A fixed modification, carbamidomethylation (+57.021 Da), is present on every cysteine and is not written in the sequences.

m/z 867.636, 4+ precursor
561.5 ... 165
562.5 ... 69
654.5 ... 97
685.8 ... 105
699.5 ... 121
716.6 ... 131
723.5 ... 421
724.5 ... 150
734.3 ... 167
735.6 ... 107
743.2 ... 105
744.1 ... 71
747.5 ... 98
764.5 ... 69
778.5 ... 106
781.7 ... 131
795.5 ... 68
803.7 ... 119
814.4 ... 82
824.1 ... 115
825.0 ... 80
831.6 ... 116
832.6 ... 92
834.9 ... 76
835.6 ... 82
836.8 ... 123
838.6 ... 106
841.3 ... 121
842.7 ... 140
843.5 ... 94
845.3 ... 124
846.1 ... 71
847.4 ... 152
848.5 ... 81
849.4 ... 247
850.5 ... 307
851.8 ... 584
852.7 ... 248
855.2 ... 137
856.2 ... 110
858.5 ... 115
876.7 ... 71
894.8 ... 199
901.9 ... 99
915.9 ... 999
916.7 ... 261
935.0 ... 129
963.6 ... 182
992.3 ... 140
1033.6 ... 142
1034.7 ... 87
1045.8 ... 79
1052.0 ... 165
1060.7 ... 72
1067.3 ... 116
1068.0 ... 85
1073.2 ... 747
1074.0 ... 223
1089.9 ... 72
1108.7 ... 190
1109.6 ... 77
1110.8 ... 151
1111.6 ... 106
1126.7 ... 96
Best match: HLTQQ[+0.9840]DTRPAEQSLDM[+15.9949]DDKDYSEADGLSER (prob. 10%); HLTQQDTRPAEQ[+0.9840]SLDM[+15.9949]DDKDYSEADGLSER (prob. 10%); HLTQ[+0.9840]QDTRPAEQSLDM[+15.9949]DDKDYSEADGLSER (prob. 10%); something unlisted (prob. 70%)
The peaks do not settle the modification site.
Precursor neutral mass: 3466.515 Da
Matched peaks, taking the likeliest candidate: y28 3+ (1073.2), y9 (963.6), y5 (561.5), b16 2+ (935.0), y7 (747.5), y10 (1126.7), b9-H2O (1060.7), y8 (876.7), y5 iso1 (562.5)

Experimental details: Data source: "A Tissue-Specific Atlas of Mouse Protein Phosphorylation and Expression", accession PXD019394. The sample was prepared from Mus musculus. Experimental condition: run type: fraction series; material: brain; extract: whole proteome, in-gel tryptic digest; fraction: 5. The protein sample was treated with trypsin for digestion. Acquired on LTQ Orbitrap with CID. Fragment m/z values are accurate only to about 0.5.